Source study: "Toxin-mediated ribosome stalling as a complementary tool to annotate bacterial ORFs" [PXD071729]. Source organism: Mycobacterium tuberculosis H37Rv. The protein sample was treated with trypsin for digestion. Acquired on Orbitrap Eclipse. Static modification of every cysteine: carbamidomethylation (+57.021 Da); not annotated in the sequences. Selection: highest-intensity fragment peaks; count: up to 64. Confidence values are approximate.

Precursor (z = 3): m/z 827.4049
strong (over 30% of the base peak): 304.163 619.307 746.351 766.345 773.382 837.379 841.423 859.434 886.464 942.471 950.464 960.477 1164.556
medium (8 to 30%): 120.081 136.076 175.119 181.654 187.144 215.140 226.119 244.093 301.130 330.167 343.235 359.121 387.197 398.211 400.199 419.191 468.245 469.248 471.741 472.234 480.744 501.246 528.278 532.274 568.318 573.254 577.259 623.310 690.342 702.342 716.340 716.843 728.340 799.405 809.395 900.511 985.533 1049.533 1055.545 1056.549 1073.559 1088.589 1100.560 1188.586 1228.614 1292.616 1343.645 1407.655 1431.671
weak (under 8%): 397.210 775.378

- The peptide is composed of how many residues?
  The peptide is 23 residues long.

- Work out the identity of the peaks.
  {"175.119": "y1 +R", "304.163": "y2 +E", "419.191": "y3 +D", "532.274": "y4 +I", "619.307": "y5 +S", "766.345": "y6 +M[Oxidation]", "837.379": "y7 +A", "950.464": "y8 +L", "1049.533": "y9 +V", "1164.556": "y10 +D", "1292.616": "y12 +GA", "1407.655": "y13 +D", "301.130": "b2 +YH", "400.199": "b3 +V", "501.246": "b4 +T", "746.351": "b7 +SGT", "859.434": "b8 +I", "960.477": "b9 +T", "480.744": "b9(2+)", "1073.559": "b10 +L", "1188.586": "b11 +D", "623.310": "b12(2+) +G", "1431.671": "b14 +AD", "716.340": "b14(2+)", "702.342": "y6-CH4SO", "773.382": "y7-CH4SO", "886.464": "y8-CH4SO", "985.533": "y9-CH4SO", "1100.560": "y10-CH4SO", "1228.614": "y12-CH4SO", "1343.645": "y13-CH4SO", "728.340": "b7-H2O", "841.423": "b8-H2O", "942.471": "b9-H2O", "471.741": "b9-H2O(2+)", "1055.545": "b10-H2O", "528.278": "b10-H2O(2+)", "187.144": "TI-CO internal", "215.140": "TI internal", "244.093": "DGA internal", "330.167": "TLD internal", "359.121": "DGAD internal", "136.076": "immonium Y", "716.843": "b14(2+) iso1", "1056.549": "b10-H2O iso1"}

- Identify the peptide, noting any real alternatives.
  YHVTSGTITLDGADVLAM[Oxidation]SIDER, probability 99%